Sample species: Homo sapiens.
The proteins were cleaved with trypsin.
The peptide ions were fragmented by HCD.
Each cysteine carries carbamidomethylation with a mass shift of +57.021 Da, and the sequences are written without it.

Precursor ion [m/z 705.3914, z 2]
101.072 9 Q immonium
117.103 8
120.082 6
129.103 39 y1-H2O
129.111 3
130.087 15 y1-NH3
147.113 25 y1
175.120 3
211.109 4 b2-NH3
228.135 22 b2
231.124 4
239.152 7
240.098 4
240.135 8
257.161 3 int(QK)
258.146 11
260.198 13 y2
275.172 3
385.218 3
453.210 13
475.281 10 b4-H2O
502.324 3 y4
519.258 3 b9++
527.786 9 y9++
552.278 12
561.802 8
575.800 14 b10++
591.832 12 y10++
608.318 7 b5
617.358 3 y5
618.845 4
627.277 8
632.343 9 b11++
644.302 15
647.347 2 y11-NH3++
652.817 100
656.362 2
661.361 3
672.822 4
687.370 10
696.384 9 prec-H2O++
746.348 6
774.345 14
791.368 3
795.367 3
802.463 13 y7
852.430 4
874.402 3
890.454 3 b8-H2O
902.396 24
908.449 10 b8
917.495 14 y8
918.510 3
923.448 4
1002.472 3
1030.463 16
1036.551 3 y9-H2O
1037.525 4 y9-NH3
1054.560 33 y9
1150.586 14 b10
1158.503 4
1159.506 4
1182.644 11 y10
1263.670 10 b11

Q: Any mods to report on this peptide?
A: Nope.

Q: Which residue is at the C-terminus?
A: K (lysine).

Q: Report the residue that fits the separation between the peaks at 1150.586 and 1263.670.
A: Gap 113.084: leucine or isoleucine (L/I), residue mass 113.084.

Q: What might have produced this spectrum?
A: VQKHDGKDEIIK
ID confidence: 0.99
Other candidates: -

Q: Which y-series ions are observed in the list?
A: y1, y2, y4, y5, y7, y8, y9 and y10.

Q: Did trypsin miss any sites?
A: 2, located after K3 and K7.